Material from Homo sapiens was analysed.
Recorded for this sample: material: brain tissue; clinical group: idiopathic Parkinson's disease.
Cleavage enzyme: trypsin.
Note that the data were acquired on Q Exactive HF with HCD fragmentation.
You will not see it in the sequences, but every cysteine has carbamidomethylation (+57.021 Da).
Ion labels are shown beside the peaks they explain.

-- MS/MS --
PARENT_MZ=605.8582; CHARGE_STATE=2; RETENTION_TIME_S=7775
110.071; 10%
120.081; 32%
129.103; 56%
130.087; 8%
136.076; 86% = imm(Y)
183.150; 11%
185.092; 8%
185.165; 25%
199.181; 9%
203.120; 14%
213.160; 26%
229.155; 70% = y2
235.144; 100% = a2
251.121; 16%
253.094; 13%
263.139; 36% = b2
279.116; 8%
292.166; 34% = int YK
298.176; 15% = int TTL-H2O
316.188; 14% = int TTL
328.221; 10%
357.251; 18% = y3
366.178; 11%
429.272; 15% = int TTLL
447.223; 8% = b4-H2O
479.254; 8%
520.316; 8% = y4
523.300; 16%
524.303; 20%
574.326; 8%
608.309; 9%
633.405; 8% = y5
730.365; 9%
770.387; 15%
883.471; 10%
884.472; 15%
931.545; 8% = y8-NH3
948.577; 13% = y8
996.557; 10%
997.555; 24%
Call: YVTTLLYKPI
Certainty: high
Runners-up: none
Chemical formula: C60H95N11O15
Mass error: +0.8 ppm
Cleavages seen: 5 of 9
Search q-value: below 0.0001
Order not shown by the fragments: Y1-V2, T3-L5, P9-I10